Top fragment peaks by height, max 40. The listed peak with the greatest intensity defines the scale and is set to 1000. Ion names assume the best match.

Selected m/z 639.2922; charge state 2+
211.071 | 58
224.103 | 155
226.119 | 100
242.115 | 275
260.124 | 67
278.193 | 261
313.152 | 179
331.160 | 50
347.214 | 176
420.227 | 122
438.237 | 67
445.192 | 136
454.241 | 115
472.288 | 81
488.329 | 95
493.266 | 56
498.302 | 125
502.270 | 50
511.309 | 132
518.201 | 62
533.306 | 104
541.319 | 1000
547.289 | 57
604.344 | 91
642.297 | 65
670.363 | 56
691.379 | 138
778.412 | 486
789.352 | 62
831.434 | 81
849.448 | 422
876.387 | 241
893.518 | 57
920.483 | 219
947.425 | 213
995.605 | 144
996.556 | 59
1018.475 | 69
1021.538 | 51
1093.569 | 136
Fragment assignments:
518.201: y4
789.352: y7
876.387: y8
947.425: y9
1018.475: y10
260.124: b3
331.160: b4
420.227: y4-98
533.306: y5-98
604.344: y6-98
691.379: y7-98
778.412: y8-98
849.448: y9-98
920.483: y10-98
1021.538: y11-98
242.115: b3-18
313.152: b4-18
Sequence: ASTAASSALGFS(+79.97)K
Probability: 0.99
Runners-up: none close
Modifications: phosphorylation on S12; Chemical formula: C51H85N14O22P; Theoretical neutral mass: 1276.5700 Da; Precursor mass error: -0.2 ppm; Share of listed intensity explained: 47%; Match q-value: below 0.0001; Stretches of unproven order: A1-T3, S7-L9, G10-K13

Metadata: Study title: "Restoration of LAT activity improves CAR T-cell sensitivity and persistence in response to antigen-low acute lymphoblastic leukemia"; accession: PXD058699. Derived from Homo sapiens. Proteins were cut into peptides with trypsin. Recorded on Q Exactive HF-X. Charge deconvolution was applied to those fragments whose charge was readable.